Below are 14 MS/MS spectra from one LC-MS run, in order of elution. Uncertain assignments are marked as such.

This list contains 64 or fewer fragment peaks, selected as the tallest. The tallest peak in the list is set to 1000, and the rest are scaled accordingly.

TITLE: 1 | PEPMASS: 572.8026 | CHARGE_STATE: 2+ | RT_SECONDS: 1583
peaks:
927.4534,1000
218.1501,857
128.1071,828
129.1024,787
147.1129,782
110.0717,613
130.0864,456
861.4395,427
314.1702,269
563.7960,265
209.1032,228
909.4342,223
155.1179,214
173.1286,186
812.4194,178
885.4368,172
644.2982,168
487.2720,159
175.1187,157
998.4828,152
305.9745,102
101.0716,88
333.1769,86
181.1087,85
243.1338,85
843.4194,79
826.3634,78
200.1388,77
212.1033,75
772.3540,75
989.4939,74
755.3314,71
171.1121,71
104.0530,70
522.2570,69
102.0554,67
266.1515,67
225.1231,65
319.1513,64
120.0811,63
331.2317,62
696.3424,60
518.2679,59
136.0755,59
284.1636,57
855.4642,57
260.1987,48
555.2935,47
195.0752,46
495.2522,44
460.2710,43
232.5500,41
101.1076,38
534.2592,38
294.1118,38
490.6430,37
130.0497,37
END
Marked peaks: 147.1129 -> y1 +K | 218.1501 -> y2 +A | 333.1769 -> y3 +D | 861.4395 -> y8 | 989.4939 -> y9 +Q | 495.2522 -> y9^2 | 284.1636 -> b2 +(+42.01)-LQ | 812.4194 -> b7 | 927.4534 -> b8 +D | 998.4828 -> b9 +A | 129.1024 -> y1-H2O | 130.0864 -> y1-NH3 | 200.1388 -> y2-H2O | 843.4194 -> y8-H2O | 266.1515 -> b2-H2O | 909.4342 -> b8-H2O | 128.1071 -> a1 | 563.7960 -> p-H2O^2 | 101.0716 -> imm Q | 101.1076 -> imm K
ID: (+42.01)-LQGTRVDDAK
Assignment confidence: good, 90%
Modifications: acetylation on the N-terminus
Backbone bonds with an ion: 5 of 9
Species: Homo sapiens

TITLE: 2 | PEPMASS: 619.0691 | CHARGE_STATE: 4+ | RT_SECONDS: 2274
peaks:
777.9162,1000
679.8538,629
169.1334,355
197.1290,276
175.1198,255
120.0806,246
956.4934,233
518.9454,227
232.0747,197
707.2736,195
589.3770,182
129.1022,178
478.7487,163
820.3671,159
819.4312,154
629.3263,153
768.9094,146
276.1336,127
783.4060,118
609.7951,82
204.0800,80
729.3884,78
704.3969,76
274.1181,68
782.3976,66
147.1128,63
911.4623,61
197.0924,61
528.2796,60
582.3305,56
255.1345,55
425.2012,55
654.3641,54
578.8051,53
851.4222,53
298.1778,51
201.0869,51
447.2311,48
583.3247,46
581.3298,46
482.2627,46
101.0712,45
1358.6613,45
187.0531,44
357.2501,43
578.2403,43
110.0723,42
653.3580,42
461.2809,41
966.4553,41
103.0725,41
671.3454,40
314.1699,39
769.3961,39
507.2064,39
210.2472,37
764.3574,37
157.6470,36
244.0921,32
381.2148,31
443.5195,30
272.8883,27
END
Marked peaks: 175.1198 -> y1 +R | 461.2809 -> y4 +GTK | 589.3770 -> y5 +K | 197.1290 -> y5^3 | 704.3969 -> y6 +D | 819.4312 -> y7 +D | 956.4934 -> y8 +H | 478.7487 -> y8^2 | 528.2796 -> y9^2 +V | 578.8051 -> y10^2 +T | 629.3263 -> y11^2 +T | 679.8538 -> y12^2 +T | 729.3884 -> y13^2 +V | 777.9162 -> y14^2 +P | 518.9454 -> y14^3 | 232.0747 -> b2 +GC(+71.04) | 507.2064 -> b4 +FQ | 578.2403 -> b5 +A | 707.2736 -> b6 +E | 820.3671 -> b7 +I | 671.3454 -> y12-NH3^2 | 768.9094 -> y14-H2O^2 | 769.3961 -> y14-NH3^2 | 204.0800 -> a2 | 201.0869 -> internal AE | 276.1336 -> internal FQ | 298.1778 -> internal PVT | 314.1699 -> internal AEI | 101.0712 -> imm Q | 110.0723 -> imm H | 120.0806 -> imm F
ID: GC(+71.04)FQAEIVPVTTTVHDDKGTKR
Assignment confidence: fair, 75%

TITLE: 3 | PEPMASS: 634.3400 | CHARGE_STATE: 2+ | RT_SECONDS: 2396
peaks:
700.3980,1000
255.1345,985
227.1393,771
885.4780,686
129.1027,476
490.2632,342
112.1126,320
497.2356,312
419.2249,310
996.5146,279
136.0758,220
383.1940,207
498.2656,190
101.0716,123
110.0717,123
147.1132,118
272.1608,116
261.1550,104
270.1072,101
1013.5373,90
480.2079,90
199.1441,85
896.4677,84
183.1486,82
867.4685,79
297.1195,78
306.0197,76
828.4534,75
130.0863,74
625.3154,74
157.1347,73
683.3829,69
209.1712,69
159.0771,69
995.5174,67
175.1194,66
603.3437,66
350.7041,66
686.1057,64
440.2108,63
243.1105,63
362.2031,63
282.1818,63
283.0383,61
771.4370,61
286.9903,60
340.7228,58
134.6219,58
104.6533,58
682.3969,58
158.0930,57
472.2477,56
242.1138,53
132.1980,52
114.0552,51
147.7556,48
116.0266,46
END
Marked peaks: 147.1132 -> y1 +K | 261.1550 -> y2 +N | 362.2031 -> y3 +T | 419.2249 -> y4 +G | 490.2632 -> y5 +A | 603.3437 -> y6 +L | 700.3980 -> y7 +P | 350.7041 -> y7^2 | 771.4370 -> y8 +A | 828.4534 -> y9 +G | 885.4780 -> y10 +G | 1013.5373 -> y11 +Q | 255.1345 -> b2 +(+26.02)-LD | 383.1940 -> b3 +Q | 440.2108 -> b4 +G | 497.2356 -> b5 +G | 129.1027 -> y1-H2O | 130.0863 -> y1-NH3 | 472.2477 -> y5-H2O | 682.3969 -> y7-H2O | 683.3829 -> y7-NH3 | 867.4685 -> y10-H2O | 995.5174 -> y11-H2O | 996.5146 -> y11-NH3 | 498.2656 -> y11-H2O^2 | 480.2079 -> b5-NH3 | 112.1126 -> a1 | 227.1393 -> a2 | 159.0771 -> internal GT | 243.1105 -> internal QGG | 282.1818 -> internal APL | 101.0716 -> imm Q
ID: (+26.02)-LDQGGAPLAGTNK
Assignment confidence: good, 90%
Modifications: an acetaldehyde adduct on the N-terminus
Backbone bonds with an ion: 11 of 12
Species: Homo sapiens

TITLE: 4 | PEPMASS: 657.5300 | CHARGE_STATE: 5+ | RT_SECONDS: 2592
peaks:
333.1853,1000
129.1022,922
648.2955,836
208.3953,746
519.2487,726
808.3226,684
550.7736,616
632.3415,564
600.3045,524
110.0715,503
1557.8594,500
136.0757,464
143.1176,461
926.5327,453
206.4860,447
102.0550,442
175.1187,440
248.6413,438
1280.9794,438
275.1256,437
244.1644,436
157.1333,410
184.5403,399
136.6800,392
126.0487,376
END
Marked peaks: 175.1187 -> y1 +R | 333.1853 -> y3 +TG | 519.2487 -> y5 +AD | 648.2955 -> y6 +E | 808.3226 -> y7 +C(+57.02) | 275.1256 -> b2 +HH | 632.3415 -> internal PSKYGV | 102.0550 -> imm E | 110.0715 -> imm H | 136.0757 -> imm Y
ID: HHGQEGSILVTKVEEPSKYGVVVC(+57.02)EADTGR at M+2
Assignment confidence: tentative, 55%

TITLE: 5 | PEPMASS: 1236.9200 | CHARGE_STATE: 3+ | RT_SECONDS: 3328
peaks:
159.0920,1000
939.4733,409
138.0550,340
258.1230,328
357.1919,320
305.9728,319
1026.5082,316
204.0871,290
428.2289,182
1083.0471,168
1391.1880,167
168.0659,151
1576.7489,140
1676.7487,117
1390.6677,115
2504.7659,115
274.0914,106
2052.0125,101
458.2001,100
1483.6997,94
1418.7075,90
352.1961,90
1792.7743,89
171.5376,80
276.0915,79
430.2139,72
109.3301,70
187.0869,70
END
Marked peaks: 939.4733 -> y9 | 2052.0125 -> y19 | 1026.5082 -> y19^2 | 1083.0471 -> y20^2 +I | 1483.6997 -> y27^2 | 1576.7489 -> y29^2 +AD | 1676.7487 -> y31^2 +AE | 357.1919 -> b3 +VAW | 428.2289 -> b4 +A | 258.1230 -> internal AW | 352.1961 -> internal THL | 458.2001 -> internal AWAE | 159.0920 -> imm W
ID: VAWAEADEN(+0.98)EEEAVILAQEEEGVEKPAETHLSGK
Assignment confidence: tentative, 50%

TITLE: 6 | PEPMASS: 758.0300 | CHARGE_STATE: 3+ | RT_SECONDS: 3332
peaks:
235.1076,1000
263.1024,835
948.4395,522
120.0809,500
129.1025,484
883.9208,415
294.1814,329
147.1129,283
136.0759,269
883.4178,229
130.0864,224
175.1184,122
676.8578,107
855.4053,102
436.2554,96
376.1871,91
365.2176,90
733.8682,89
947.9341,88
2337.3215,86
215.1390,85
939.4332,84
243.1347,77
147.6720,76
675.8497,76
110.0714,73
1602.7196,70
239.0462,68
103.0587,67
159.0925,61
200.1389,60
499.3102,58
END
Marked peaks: 147.1129 -> y1 +K | 294.1814 -> y2 +F | 365.2176 -> y3 +A | 436.2554 -> y4 +A | 733.8682 -> y13^2 | 855.4053 -> y16^2 +GAD | 883.9208 -> y17^2 +G | 948.4395 -> y18^2 +E | 263.1024 -> b2 +DF | 376.1871 -> b3 +I | 129.1025 -> y1-H2O | 130.0864 -> y1-NH3 | 939.4332 -> y18-H2O^2 | 235.1076 -> a2 | 215.1390 -> internal IT | 243.1347 -> internal IE | 120.0809 -> imm F
ID: DFIEGGADDSITRDDN(+0.98)IAAFK at M+1
Assignment confidence: tentative, 50%
Next best: DFIEGGADDSITRDDNIAAFK at M+2, tentative, 40%
A deamidated peptide is hard to tell from a heavier isotope of the unmodified one.
Species: Homo sapiens

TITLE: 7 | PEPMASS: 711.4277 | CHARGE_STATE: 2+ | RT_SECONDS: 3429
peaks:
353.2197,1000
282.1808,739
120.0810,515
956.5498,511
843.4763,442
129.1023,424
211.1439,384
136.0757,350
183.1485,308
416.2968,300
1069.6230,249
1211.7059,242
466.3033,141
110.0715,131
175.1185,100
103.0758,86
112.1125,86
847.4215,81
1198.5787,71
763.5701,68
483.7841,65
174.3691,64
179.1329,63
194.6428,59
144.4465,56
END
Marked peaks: 416.2968 -> y3 +LRK | 843.4763 -> y7 | 956.5498 -> y8 +L | 1069.6230 -> y9 +I | 1211.7059 -> y11 +AA | 211.1439 -> b2 +(+26.02)-IA | 282.1808 -> b3 +A | 353.2197 -> b4 +A | 466.3033 -> b5 +I | 129.1023 -> y1-H2O | 112.1125 -> a1 | 183.1485 -> a2
ID: (+26.02)-IAAAILNTPDLRK
Assignment confidence: good, 85%
Modifications: an acetaldehyde adduct on the N-terminus
Backbone bonds with an ion: 6 of 12
Species: Homo sapiens

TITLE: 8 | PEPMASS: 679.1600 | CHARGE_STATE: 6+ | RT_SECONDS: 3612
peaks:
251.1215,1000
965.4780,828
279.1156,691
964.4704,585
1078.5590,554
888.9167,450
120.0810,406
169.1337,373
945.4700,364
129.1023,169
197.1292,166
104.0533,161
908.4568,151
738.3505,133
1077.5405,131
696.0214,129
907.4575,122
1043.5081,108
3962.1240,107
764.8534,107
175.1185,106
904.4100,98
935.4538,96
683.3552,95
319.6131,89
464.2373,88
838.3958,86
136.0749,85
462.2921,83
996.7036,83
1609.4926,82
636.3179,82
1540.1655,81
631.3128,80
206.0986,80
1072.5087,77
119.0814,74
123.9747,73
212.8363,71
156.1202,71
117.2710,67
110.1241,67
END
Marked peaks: 175.1185 -> y1 +R | 683.3552 -> y5 | 935.4538 -> y7 +HD | 1072.5087 -> y8 +H | 764.8534 -> y12^2 | 838.3958 -> y13^2 +F | 888.9167 -> y14^2 +T | 945.4700 -> y15^2 +L | 1043.5081 -> y17^2 +PV | 696.0214 -> y17^3 | 904.4100 -> b7 | 120.0810 -> imm F
ID: TKAEWC(+57.02)QIFDGTDAC(+57.02)VTPVLTFEEVVHHDHNKER at M+1
Assignment confidence: good, 90%
Modifications: carbamidomethylation on C6 and carbamidomethylation on C15
Backbone bonds with an ion: 10 of 33
Species: Homo sapiens

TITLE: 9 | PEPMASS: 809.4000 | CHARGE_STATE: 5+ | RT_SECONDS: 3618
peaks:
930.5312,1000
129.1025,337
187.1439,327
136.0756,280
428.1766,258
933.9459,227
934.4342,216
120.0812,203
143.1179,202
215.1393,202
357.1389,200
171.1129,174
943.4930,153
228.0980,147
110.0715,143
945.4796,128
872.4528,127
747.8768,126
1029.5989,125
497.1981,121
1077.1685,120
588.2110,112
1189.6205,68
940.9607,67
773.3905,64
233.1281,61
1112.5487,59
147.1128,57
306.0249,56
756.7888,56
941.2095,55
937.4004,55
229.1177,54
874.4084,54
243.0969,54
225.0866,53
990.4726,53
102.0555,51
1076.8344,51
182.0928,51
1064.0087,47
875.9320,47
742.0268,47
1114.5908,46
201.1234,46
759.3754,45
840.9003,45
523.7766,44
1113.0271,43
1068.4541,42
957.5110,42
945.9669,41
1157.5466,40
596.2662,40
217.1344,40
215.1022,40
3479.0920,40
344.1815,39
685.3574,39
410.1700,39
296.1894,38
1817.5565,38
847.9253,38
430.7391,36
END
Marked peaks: 296.1894 -> y4^2 | 430.7391 -> y7^2 +PGD | 523.7766 -> y9^2 +GE | 747.8768 -> y13^2 | 840.9003 -> y15^2 +GE | 933.9459 -> y17^2 +GE | 990.4726 -> y18^2 +I | 1064.0087 -> y19^2 +F | 1112.5487 -> y20^2 +P | 742.0268 -> y20^3 | 1076.8344 -> y29^3 | 1157.5466 -> y31^3 +IE | 215.1393 -> b2 +TL | 344.1815 -> b3 +E | 187.1439 -> a2 | 102.0555 -> imm E | 110.0715 -> imm H | 120.0812 -> imm F | 136.0756 -> imm Y | 1077.1685 -> y29^3 13C
ID: TLEVEIEPGVRDGMEYPFIGEGEPHVDGEPGDLRFR at M+1
Assignment confidence: good, 90%
Modifications: none
Backbone bonds with an ion: 13 of 35
Species: Homo sapiens

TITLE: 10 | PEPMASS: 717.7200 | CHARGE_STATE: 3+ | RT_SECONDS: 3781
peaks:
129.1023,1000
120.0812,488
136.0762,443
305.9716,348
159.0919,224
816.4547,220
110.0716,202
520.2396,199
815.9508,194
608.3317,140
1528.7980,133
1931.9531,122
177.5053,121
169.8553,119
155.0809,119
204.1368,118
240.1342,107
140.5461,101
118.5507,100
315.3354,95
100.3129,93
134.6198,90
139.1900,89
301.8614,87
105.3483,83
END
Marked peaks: 204.1368 -> y2 +GK | 608.3317 -> y5 +FKE | 815.9508 -> y14^2 | 520.2396 -> b4 | 129.1023 -> y1-H2O | 120.0812 -> imm F | 159.0919 -> imm W | 816.4547 -> y14^2 13C
ID: DKFEPGILQLSQWFKEGK at M+1
Assignment confidence: tentative, 60%

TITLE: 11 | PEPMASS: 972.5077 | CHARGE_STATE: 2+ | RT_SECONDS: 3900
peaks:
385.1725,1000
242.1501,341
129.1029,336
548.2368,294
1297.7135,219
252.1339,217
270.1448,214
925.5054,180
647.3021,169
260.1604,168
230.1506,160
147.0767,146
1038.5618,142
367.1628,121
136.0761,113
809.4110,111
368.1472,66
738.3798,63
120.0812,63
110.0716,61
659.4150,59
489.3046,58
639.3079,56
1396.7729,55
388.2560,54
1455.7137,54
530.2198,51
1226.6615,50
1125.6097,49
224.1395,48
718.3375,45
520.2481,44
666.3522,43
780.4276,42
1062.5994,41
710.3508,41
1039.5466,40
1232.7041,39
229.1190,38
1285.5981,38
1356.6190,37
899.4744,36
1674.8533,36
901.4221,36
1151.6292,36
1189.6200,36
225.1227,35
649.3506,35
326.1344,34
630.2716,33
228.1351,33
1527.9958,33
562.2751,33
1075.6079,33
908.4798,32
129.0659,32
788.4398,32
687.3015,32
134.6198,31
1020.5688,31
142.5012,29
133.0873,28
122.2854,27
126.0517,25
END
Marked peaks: 147.0767 -> y1 +Q | 260.1604 -> y2 +I | 388.2560 -> y3 +K | 489.3046 -> y4 +T | 659.4150 -> y6 +AV | 788.4398 -> y7 +E | 925.5054 -> y8 +H | 1125.6097 -> y10 +SI | 1226.6615 -> y11 +T | 1297.7135 -> y12 +A | 649.3506 -> y12^2 | 1396.7729 -> y13 +V | 780.4276 -> y14^2 +Y | 1674.8533 -> y15 +D | 270.1448 -> b2 +(+42.01)-NL | 385.1725 -> b3 +D | 548.2368 -> b4 +Y | 647.3021 -> b5 +V | 718.3375 -> b6 +A | 1285.5981 -> b11 | 1356.6190 -> b12 +A | 1455.7137 -> b13 +V | 899.4744 -> b16^2 +TKI | 908.4798 -> y8-NH3 | 1020.5688 -> y9-H2O | 252.1339 -> b2-H2O | 367.1628 -> b3-H2O | 368.1472 -> b3-NH3 | 530.2198 -> b4-H2O | 630.2716 -> b5-NH3 | 129.0659 -> a1 | 242.1501 -> a2 | 229.1190 -> internal LD | 230.1506 -> internal TK | 110.0716 -> imm H | 136.0761 -> imm Y
ID: (+42.01)-NLDYVATSIHEAVTKIQ
Assignment confidence: good, 85%
Modifications: acetylation on the N-terminus
Backbone bonds with an ion: 14 of 16
Species: Homo sapiens

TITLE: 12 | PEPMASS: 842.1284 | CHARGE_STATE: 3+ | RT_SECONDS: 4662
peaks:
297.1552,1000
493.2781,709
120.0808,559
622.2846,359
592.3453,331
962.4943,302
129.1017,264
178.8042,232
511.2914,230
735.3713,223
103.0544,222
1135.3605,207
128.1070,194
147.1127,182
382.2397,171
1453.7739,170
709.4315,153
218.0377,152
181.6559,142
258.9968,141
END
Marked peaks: 147.1127 -> y1 +K | 622.2846 -> y5 | 735.3713 -> y6 +L | 962.4943 -> y8 +QV | 297.1552 -> b3 +(+26.02)-VGN | 511.2914 -> b5 +LT | 709.4315 -> b7 +VV | 129.1017 -> y1-H2O | 493.2781 -> b5-H2O | 592.3453 -> b6-H2O
ID: (+26.02)-VGNLTVVGKEPESILQVLSQMEK
Assignment confidence: tentative, 40%

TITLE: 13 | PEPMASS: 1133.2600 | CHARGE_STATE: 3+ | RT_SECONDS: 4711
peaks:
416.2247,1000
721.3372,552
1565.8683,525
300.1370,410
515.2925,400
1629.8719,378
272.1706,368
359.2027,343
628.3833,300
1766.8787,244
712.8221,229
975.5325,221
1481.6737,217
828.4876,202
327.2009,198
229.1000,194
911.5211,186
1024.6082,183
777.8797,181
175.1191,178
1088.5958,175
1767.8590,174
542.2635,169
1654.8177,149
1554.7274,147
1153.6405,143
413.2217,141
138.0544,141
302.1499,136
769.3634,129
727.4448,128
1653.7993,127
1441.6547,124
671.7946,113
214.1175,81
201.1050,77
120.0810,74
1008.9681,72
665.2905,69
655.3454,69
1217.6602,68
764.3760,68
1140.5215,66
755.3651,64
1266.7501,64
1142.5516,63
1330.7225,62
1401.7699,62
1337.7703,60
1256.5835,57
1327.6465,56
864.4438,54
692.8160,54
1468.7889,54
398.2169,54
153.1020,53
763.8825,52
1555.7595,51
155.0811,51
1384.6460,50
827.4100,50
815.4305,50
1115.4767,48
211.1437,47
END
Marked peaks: 175.1191 -> y1 +R | 272.1706 -> y2 +P | 359.2027 -> y3 +S | 416.2247 -> y4 +G | 515.2925 -> y5 +V | 628.3833 -> y6 +L | 727.4448 -> y7 +V | 828.4876 -> y8 +T | 975.5325 -> y9 +M(+15.99) | 1088.5958 -> y10 +L | 1217.6602 -> y11 +E | 1330.7225 -> y12 +L | 1401.7699 -> y13 +A | 1629.8719 -> y15 +PM | 815.4305 -> y15^2 | 214.1175 -> b2 +VN | 327.2009 -> b3 +L | 864.4438 -> b8 | 1142.5516 -> b10 +DY | 1256.5835 -> b11 +N | 1384.6460 -> b12 +Q | 692.8160 -> b12^2 | 1441.6547 -> b13 +G | 721.3372 -> b13^2 | 1554.7274 -> b14 +L | 777.8797 -> b14^2 | 1653.7993 -> b15 +V | 827.4100 -> b15^2 | 1766.8787 -> b16 +L | 398.2169 -> y4-H2O | 911.5211 -> y9-CH4SO | 1024.6082 -> y10-CH4SO | 1337.7703 -> y13-CH4SO | 1565.8683 -> y15-CH4SO | 712.8221 -> b13-NH3^2 | 769.3634 -> b14-NH3^2 | 201.1050 -> internal PM-CO | 211.1437 -> internal LP | 229.1000 -> internal PM | 300.1370 -> internal PMA | 413.2217 -> internal LPMA | 542.2635 -> internal PMALE | 655.3454 -> internal PMALEL
ID: VNLIGEHTDYNQGLVLPMALELM(+15.99)TVLVGSPR at M+2
Assignment confidence: firm, 99%
Modifications: oxidation on M23
Backbone bonds with an ion: 23 of 30
Species: Homo sapiens

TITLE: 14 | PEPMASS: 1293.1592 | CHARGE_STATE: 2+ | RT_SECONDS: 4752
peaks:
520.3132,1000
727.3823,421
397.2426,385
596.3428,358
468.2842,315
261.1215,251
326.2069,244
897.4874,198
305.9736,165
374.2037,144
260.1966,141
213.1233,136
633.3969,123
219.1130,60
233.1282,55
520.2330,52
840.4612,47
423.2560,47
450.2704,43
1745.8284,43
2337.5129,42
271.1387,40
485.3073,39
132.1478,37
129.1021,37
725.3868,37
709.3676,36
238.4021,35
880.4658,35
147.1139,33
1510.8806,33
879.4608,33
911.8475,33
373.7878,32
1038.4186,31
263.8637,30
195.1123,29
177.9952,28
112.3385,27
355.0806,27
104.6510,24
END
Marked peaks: 147.1139 -> y1 +K | 260.1966 -> y2 +I | 423.2560 -> y3 +Y | 520.3132 -> y4 +P | 633.3969 -> y5 +I | 1745.8284 -> y15 | 213.1233 -> b2 +(+42.01)-IG | 326.2069 -> b3 +I | 397.2426 -> b4 +A | 468.2842 -> b5 +A | 596.3428 -> b6 +Q | 727.3823 -> b7 +M | 840.4612 -> b8 +L | 897.4874 -> b9 +G | 129.1021 -> y1-H2O | 195.1123 -> b2-H2O | 450.2704 -> b5-H2O | 709.3676 -> b7-H2O | 879.4608 -> b9-H2O | 880.4658 -> b9-NH3 | 233.1282 -> internal PY-CO | 261.1215 -> internal PY | 271.1387 -> internal AAQ
ID: (+42.01)-IGIAAQMLGLAQGC(+57.02)FDYTIPYIK
Assignment confidence: good, 90%
Modifications: acetylation on the N-terminus and carbamidomethylation on C14
Backbone bonds with an ion: 13 of 22
Species: Homo sapiens

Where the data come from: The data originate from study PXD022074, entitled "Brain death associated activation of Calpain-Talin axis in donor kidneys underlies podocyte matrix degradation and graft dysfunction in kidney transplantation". The specimen is from Homo sapiens. Sample conditions: run type: fraction series; material: kidney cortex biopsy, pooled; fraction: gel slice 15. The protein sample was treated with trypsin for digestion. Measurements were performed with Q Exactive HF as the instrument.